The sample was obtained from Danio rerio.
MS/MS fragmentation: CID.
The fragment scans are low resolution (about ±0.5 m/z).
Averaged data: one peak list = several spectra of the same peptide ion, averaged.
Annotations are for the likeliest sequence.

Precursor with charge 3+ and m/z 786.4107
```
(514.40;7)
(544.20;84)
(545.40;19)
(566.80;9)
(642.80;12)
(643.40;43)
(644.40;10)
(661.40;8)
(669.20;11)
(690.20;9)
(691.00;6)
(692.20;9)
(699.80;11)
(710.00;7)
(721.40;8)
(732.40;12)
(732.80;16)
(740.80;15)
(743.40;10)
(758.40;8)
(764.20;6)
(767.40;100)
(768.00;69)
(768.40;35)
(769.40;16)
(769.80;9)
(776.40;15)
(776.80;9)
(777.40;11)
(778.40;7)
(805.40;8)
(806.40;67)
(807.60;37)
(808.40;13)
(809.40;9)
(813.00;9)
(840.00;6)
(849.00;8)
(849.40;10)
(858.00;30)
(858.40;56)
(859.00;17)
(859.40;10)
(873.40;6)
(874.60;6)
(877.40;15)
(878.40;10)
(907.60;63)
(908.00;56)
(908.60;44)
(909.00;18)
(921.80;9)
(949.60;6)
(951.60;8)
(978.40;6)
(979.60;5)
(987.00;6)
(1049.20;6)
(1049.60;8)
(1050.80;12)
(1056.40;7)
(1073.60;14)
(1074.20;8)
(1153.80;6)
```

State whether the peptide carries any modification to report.
No reportable modification.

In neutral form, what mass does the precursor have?
The calculation (m/z − 1.00728) × 3 returns 2356.210 Da.

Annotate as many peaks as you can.
544.20 is y5, 643.40 is y6, 806.40 is y7, 877.40 is y8, 978.40 is y9, 669.20 is y12++, 987.00 is y17++, 514.40 is b5, 661.40 is b6, 758.40 is b7, 873.40 is b8, 690.20 is b12++, 740.80 is b13++, 776.40 is b14++, 858.40 is b15++, 907.60 is b16++, 840.00 is y15-H2O++, 767.40 is b14-H2O++, 644.40 is y6 iso1, 807.60 is y7 iso1, 878.40 is y8 iso1

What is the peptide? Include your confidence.
VITAEFPDFFLVTAYVPNASR
Estimated probability: 99%

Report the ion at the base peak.
m/z 767.40 is due to b14-H2O++, that is, the first 14 residues (VITAEFPDFFLVTA), charge 2+ after loss of water.

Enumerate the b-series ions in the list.
b5, b6, b7, b8, b12, b13, b14, b15 and b16.

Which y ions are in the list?
y5, y6, y7, y8, y9, y12 and y17.